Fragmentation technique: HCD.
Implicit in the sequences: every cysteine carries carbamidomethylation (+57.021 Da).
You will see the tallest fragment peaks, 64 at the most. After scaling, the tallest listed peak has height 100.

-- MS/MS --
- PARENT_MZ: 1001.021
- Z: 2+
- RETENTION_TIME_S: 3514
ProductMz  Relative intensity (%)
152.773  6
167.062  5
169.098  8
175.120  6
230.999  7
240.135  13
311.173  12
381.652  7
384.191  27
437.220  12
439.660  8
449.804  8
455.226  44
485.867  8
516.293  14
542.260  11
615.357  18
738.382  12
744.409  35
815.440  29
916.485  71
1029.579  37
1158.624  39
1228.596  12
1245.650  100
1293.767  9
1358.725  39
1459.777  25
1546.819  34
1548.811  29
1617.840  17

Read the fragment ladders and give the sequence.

The precursor is at m/z 1001.021, its charge is 2+, and its neutral mass is 2000.027 Da.

Take water plus a proton (19.018) as the start and read the y series from the C-terminus:
y1 175.120: +156.102 = R
y ion 516.293: +341.173 = an unread stretch
y ion 615.357: +99.064 = V
y ion 744.409: +129.052 = E
y ion 815.440: +71.031 = A
y ion 916.485: +101.045 = T
y ion 1029.579: +113.094 = L/I
y ion 1158.624: +129.045 = E
y ion 1245.650: +87.026 = S
y ion 1358.725: +113.075 = L/I
y ion 1459.777: +101.052 = T
y ion 1546.819: +87.042 = S
y ion 1617.840: +71.021 = A
Whole peptide (MH+) minus the last y ion: 383.19 = an unread stretch

b ladder, read from the N-terminal end, beginning with a proton (1.007):
b ion 384.191: +383.184 = an unread stretch
b ion 455.226: +71.035 = A
b ion 542.260: +87.034 = S

From these steps alone: [383.184 Da]ASTLSELTAEV[341.173 Da]R. Mass does not tell L from I, so L stands for either.

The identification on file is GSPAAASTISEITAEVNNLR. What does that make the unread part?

The gap of 383.184 is GSPAA, calculated 383.180.
The gap of 341.173 is NNL, calculated 341.170.
The whole peptide comes to 2000.017 Da, against 2000.027 measured.

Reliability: confident, 99%
Ions assigned: 169.098 (internal-PA), 175.120 (y1), 240.135 (internal-PAA), 311.173 (internal-PAAA), 384.191 (b5), 437.220 (b6-H2O), 455.226 (b6), 516.293 (y4), 542.260 (b7), 615.357 (y5), 738.382 (b9-H2O), 744.409 (y6), 815.440 (y7), 916.485 (y8), 1029.579 (y9), 1158.624 (y10), 1245.650 (y11), 1358.725 (y12), 1459.777 (y13), 1546.819 (y14), 1617.840 (y15)